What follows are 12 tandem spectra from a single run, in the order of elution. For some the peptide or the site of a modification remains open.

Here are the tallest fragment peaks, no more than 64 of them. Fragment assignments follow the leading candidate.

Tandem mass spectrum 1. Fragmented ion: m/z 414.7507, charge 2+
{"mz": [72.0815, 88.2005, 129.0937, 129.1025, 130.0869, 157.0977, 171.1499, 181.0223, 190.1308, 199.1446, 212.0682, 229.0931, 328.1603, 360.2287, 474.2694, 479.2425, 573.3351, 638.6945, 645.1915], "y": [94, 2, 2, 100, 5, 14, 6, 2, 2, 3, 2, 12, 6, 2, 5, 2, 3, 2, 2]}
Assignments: {"Imm-V": 72.0815, "a2": 129.1025, "y1-NH3": 130.0869, "b2": 157.0977, "int(VV-CO)": 171.1499, "int(VV)": 199.1446, "int(NN)": 229.0931, "int(VNN)": 328.1603, "y3": 360.2287, "y4": 474.2694, "y5": 573.3351}
Putative peptide: GVVVNNVK (confidence 85%); else other (confidence 15%)

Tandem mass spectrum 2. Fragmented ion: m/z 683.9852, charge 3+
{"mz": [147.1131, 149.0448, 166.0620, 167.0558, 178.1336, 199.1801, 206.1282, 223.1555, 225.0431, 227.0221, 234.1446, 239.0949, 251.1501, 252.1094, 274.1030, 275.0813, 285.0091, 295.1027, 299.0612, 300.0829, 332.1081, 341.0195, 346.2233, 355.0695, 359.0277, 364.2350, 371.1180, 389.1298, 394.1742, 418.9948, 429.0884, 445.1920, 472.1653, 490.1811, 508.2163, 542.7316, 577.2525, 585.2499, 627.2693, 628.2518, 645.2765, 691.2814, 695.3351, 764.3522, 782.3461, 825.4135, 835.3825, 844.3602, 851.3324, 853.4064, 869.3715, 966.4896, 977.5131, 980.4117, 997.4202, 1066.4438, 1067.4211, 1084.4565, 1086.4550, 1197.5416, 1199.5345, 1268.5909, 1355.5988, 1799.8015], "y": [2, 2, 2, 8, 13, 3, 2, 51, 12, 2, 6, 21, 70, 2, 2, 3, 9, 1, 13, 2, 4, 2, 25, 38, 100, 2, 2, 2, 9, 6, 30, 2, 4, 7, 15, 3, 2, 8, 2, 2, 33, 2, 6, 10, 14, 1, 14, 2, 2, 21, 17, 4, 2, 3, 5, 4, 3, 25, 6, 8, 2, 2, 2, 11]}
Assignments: {"y1": 147.1131, "a2": 223.1555, "y2": 234.1446, "b2": 251.1501, "int(HN)": 252.1094, "int(DSA)": 274.1030, "int(NC(cam))": 275.0813, "int(TDD)": 332.1081, "b3-H2O": 346.2233, "b3": 364.2350, "int(DDSA)": 389.1298, "y3": 394.1742, "int(LTDD)": 445.1920, "y4": 508.2163, "y9++": 542.7316, "y5-H2O": 627.2693, "y5-NH3": 628.2518, "y5": 645.2765, "b6": 695.3351, "b7-H2O": 764.3522, "y6": 782.3461, "a8": 825.4135, "b8-H2O": 835.3825, "b8": 853.4064, "y7": 869.3715, "b9": 966.4896, "y8-NH3": 980.4117, "y8": 997.4202, "y9-H2O": 1066.4438, "y9-NH3": 1067.4211, "y9": 1084.4565, "y10": 1197.5416, "b12": 1268.5909, "y12": 1355.5988, "y16": 1799.8015}
Putative peptide: HLLTDDSAISQSHHNC(cam)SK (confidence 99%)

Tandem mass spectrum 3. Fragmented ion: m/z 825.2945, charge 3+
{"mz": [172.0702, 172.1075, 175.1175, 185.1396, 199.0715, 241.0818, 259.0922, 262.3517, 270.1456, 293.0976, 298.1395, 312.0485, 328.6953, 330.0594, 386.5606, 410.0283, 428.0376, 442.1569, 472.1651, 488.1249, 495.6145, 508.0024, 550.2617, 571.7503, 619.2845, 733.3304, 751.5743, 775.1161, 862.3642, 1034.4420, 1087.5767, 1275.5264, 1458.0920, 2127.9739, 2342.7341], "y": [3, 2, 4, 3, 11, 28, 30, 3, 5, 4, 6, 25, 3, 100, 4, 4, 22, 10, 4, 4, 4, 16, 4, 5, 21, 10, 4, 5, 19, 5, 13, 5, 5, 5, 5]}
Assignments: no ion series assigned
Putative peptide: no confident match

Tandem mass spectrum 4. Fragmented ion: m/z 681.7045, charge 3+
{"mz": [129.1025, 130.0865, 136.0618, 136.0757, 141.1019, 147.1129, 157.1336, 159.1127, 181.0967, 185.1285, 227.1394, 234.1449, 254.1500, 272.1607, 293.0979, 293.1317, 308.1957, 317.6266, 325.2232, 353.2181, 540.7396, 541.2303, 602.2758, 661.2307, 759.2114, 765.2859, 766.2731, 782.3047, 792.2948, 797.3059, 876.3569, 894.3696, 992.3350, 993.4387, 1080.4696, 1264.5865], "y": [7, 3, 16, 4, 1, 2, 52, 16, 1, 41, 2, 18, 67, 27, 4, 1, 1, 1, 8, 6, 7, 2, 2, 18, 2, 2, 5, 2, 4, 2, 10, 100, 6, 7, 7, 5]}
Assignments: no ion series assigned
Putative peptide: no peptide assigned

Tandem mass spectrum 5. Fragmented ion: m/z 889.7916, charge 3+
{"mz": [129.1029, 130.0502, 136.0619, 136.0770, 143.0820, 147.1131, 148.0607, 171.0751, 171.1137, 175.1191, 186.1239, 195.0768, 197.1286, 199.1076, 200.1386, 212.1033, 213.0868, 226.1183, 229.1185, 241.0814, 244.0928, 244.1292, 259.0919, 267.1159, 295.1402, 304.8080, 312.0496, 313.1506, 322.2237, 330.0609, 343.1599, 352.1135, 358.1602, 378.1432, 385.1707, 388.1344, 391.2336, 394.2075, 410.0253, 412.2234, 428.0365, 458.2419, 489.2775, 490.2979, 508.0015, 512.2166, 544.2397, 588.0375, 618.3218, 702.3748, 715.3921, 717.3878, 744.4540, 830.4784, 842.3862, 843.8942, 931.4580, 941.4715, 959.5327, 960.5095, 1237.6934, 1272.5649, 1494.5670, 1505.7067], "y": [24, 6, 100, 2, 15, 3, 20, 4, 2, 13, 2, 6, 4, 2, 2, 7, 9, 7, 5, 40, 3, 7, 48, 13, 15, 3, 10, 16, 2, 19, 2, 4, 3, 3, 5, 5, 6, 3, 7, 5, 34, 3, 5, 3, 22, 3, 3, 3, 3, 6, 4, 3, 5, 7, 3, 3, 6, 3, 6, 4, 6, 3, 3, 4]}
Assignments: {"y1": 175.1191, "b4-NH3++": 197.1286, "y4": 489.2775, "y5": 618.3218, "y6": 717.3878, "y7": 830.4784, "y16-NH3++": 843.8942, "y8": 959.5327}
Putative peptide: KLPADTPVAAQASTGDNAEIVENTVR (confidence 60%); else other (confidence 40%)

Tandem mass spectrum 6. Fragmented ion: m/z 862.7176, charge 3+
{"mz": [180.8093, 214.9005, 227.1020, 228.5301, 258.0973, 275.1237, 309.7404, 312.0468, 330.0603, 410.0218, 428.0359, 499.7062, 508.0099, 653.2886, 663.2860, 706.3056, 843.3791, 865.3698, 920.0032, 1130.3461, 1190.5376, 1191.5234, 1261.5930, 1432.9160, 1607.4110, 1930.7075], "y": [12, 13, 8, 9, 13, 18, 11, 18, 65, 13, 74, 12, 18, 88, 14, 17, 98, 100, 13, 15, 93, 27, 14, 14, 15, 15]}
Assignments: {"int(PE)": 227.1020, "b2": 275.1237, "y5": 653.2886, "b10++": 663.2860, "b6": 843.3791, "y7": 865.3698, "y10": 1190.5376, "y11": 1261.5930}
Putative peptide: HHEYLYHVMDAPEVPDAEYDR (confidence 90%)

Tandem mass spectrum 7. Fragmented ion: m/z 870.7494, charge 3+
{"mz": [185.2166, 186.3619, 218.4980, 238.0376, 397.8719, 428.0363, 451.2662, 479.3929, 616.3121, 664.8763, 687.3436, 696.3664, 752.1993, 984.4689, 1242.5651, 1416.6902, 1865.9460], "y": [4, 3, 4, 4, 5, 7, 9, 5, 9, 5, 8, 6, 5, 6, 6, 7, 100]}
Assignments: {"y3": 451.2662, "y10": 1242.5651, "y16": 1865.9460}
Putative peptide: EDLDNGTPTVVARPDSEFTDIYR (confidence 60%); else other (confidence 40%)

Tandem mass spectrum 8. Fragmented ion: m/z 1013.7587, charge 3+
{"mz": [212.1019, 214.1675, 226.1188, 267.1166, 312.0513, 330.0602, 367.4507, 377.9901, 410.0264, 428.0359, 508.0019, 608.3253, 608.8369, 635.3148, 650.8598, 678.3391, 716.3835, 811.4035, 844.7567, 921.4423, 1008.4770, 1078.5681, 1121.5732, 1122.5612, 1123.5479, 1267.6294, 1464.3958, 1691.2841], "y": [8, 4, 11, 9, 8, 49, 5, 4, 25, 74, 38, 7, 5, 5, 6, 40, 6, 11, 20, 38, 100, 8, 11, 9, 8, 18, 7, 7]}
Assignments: no ion series assigned
Putative peptide: unidentified

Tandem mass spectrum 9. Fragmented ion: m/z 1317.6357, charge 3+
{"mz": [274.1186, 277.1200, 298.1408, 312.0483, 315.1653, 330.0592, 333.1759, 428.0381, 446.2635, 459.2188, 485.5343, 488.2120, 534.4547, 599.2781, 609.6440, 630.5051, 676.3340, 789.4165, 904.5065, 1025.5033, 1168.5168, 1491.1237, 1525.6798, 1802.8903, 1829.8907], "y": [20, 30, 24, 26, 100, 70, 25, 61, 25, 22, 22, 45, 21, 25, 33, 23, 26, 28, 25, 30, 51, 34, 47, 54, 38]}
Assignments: {"y3-H2O": 315.1653, "y3": 333.1759, "y4": 446.2635, "b7": 676.3340, "b8": 789.4165, "y11": 1168.5168}
Putative peptide: IGSFEAALLAYVDRDHAPLMQEINQSGGYNDEIEGK (confidence 60%); else other (confidence 40%)

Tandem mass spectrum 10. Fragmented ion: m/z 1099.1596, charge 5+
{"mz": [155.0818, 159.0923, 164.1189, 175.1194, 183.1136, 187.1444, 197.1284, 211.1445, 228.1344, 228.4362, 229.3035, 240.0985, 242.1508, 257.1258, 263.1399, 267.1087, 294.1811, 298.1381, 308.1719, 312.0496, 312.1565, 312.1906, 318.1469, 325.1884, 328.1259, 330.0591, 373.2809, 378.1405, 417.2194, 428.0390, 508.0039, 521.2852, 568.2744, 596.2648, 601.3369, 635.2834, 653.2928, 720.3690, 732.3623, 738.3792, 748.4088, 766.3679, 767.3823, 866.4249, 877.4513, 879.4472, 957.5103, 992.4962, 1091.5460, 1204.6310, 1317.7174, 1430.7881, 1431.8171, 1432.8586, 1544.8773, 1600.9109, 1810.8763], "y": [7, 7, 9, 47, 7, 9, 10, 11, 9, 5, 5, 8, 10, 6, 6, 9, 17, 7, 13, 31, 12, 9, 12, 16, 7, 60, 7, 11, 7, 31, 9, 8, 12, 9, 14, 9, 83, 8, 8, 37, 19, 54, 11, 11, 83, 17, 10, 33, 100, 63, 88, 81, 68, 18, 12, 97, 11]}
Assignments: no ion series assigned
Putative peptide: unknown
A peptide near this m/z would explain some peaks: VTEEHGILLIVDEVQAGFAR, charge 2, m/z 1098.59; its peaks: y1 175.1194, y5 521.2852, b5 596.2648, b6 653.2928, y7 748.4088, b7 766.3679, y8 877.4513, y10 1091.5460, y11 1204.6310, y12 1317.7174, y15 1600.9109

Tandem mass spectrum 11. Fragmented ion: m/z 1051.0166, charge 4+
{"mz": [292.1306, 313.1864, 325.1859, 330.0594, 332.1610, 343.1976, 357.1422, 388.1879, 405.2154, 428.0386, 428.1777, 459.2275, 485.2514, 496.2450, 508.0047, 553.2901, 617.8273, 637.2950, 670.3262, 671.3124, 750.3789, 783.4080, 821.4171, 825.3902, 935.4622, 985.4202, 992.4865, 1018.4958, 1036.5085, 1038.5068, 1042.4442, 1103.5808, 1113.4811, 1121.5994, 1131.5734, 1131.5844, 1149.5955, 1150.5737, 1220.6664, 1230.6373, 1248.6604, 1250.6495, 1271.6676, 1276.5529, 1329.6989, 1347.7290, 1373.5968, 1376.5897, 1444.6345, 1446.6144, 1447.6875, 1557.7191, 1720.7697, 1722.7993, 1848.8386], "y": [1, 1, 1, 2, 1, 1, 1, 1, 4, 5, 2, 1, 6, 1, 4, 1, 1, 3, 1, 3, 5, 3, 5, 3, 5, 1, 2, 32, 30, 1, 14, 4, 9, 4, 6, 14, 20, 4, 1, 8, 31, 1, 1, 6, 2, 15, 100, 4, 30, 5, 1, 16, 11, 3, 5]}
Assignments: {"b9++": 553.2901, "y12++": 670.3262, "b6": 750.3789, "b8": 992.4865}
Putative peptide: IKYTEDNKLVAQVDEYLDDTFTLFSNYGINSTDLQK (confidence 60%); else other (confidence 40%)

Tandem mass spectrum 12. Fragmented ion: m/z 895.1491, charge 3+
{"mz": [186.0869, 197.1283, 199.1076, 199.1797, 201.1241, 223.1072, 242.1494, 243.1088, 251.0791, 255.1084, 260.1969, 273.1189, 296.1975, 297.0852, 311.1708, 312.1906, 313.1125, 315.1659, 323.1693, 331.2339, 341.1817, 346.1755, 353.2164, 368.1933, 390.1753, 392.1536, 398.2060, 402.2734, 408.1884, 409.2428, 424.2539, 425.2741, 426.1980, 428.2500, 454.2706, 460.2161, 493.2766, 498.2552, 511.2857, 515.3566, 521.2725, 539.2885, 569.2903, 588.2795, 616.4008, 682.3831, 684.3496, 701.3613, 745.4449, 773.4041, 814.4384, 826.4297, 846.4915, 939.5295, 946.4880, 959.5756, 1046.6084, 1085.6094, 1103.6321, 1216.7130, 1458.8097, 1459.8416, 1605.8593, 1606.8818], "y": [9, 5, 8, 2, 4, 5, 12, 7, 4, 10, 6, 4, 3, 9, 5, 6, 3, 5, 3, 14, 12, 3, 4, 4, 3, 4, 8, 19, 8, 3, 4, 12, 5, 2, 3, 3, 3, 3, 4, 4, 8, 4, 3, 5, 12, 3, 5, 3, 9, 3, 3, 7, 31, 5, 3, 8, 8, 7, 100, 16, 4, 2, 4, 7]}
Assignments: no ion series assigned
Putative peptide: none found

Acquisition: Proteolytic enzyme: trypsin.